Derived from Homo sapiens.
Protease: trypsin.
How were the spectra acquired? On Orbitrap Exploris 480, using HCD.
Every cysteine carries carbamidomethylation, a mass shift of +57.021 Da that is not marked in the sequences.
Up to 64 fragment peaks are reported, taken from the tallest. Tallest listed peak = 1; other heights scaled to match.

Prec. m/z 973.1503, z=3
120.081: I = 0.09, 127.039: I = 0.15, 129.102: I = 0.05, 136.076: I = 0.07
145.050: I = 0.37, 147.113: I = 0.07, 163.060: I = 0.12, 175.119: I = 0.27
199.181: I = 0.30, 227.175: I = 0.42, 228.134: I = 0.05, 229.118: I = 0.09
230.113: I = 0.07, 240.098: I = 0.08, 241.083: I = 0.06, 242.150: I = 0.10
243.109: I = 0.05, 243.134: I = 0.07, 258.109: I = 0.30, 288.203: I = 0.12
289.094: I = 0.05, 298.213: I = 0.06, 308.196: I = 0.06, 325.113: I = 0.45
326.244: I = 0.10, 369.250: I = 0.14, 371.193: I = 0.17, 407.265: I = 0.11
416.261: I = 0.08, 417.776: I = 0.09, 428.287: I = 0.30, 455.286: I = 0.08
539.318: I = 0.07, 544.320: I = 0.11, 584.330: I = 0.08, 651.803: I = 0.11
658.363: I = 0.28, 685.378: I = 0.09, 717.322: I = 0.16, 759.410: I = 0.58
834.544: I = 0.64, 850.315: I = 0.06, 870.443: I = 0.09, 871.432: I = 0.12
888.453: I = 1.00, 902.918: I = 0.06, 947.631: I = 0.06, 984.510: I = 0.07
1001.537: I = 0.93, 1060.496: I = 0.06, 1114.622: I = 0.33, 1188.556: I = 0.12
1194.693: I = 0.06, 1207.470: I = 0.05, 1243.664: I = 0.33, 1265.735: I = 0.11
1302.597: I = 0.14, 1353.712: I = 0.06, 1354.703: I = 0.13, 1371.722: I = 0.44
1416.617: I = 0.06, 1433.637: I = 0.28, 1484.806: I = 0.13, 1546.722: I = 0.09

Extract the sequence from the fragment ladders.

The precursor ion at m/z 973.1503 carries charge 3+, so its neutral mass is 2916.429 Da.

We read the y series from the C-terminus, starting from water plus a proton (19.018):
y1 175.119: +156.101 = R
y2 288.203: +113.084 = L/I
y3 416.261: +128.058 = Q
y4 544.320: +128.059 = Q
y5 658.363: +114.043 = N
y6 759.410: +101.047 = T
y7 888.453: +129.043 = E
y8 1001.537: +113.084 = L/I
y9 1114.622: +113.085 = L/I
y10 1243.664: +129.042 = E
y11 1371.722: +128.058 = Q
y12 1484.806: +113.084 = L/I
Remainder from the last y ion to MH+: 1432.63 = a stretch that the mass alone does not identify

For the b series, read from the N-terminus and start from a proton (1.007):
b2 227.175: +226.168 = a mass that would fit L/I + L/I
b3 326.244: +99.069 = V
b4 455.286: +129.042 = E
b5 584.330: +129.044 = E
b6 685.378: +101.048 = T
b ion 1060.496: +375.118 = a stretch that the mass alone does not identify
b ion 1188.556: +128.060 = Q
b ion 1302.597: +114.041 = N
b ion 1433.637: +131.040 = M
b ion 1546.722: +113.085 = L/I

These singly charged ions give only part of the sequence: <gap 226.168>VEET<gap 375.118>QNMLQELLETNQQLR. Any L could be I.

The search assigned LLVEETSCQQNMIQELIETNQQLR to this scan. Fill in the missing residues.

LL accounts for the 226.168 gap (calc. 226.168).
SC[+57.0215]Q accounts for the 375.118 gap (calc. 375.121).
Calculated mass 2916.432 Da; observed 2916.429 Da.

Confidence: secure, 99%
Fragment ions:
y1	175.12
a2	199.18
b2	227.18
int. VE	229.12
int. QE-CO	230.11
int. QE-H2O	240.10
int. IQ	242.15
int. QN	243.11
int. EL	243.13
int. QE	258.11
y2	288.20
int. CQ	289.09
b3	326.24
int. IQE	371.19
y3	416.26
b4	455.29
y4	544.32
b5	584.33
y5	658.36
b6	685.38
y6	759.41
y7-H2O	870.44
y7-NH3	871.43
y7	888.45
y8-NH3	984.51
y8	1001.54
b9	1060.50
y9	1114.62
b10	1188.56
y10	1243.66
b11	1302.60
y11-H2O	1353.71
y11-NH3	1354.70
y11	1371.72
b12-NH3	1416.62
b12	1433.64
y12	1484.81
b13	1546.72
Likely also present: LIAALSTPSQQVQESVASCLPPLVPAIK, 3+, precursor 973.21. Ions: y1 147.11, b3 298.21, b4 369.25, y4 428.29, y8 834.54, y9 947.63, y11 1194.69, y12 1265.74